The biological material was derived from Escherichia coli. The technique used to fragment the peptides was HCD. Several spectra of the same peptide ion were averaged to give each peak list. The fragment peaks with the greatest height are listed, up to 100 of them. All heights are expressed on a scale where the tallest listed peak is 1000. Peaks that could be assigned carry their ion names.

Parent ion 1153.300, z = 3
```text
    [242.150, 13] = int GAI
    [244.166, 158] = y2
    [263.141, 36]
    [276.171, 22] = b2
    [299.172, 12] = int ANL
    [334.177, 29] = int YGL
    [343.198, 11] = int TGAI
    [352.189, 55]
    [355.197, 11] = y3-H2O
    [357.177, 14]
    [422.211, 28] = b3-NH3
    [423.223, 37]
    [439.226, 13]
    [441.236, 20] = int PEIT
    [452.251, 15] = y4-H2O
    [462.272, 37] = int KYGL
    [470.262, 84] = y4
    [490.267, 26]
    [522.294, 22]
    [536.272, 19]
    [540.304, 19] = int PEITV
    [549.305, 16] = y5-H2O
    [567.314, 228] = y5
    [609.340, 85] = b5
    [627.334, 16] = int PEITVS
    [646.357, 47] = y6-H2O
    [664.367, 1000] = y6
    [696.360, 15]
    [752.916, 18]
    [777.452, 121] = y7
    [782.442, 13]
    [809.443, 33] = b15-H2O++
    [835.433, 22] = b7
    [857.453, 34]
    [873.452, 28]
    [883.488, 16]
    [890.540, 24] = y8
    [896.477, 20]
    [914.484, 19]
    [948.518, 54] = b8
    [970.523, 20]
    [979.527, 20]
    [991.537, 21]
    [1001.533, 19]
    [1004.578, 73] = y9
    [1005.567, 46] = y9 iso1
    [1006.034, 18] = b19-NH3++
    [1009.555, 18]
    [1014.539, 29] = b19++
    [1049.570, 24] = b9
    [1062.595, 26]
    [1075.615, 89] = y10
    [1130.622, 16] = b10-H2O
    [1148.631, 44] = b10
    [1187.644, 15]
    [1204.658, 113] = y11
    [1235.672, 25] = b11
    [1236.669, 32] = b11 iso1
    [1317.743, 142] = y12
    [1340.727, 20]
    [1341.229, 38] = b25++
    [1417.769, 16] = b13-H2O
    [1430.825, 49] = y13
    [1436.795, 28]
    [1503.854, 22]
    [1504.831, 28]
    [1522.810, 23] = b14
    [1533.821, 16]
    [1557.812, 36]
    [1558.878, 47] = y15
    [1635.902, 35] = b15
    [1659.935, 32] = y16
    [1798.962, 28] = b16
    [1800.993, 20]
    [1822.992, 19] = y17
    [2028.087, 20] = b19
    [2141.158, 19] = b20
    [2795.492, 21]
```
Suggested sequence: FKYGLPEITVSSLSLYTGAILEANLLPPPEPK - near certain, 99%
PTMs: none | Molecular formula: C163H257N35O47 | Calculated monoisotopic mass: 3456.8796 Da | Matched intensity: 81% | Protein match: Phosphoenolpyruvate carboxylase (ppc, P00864)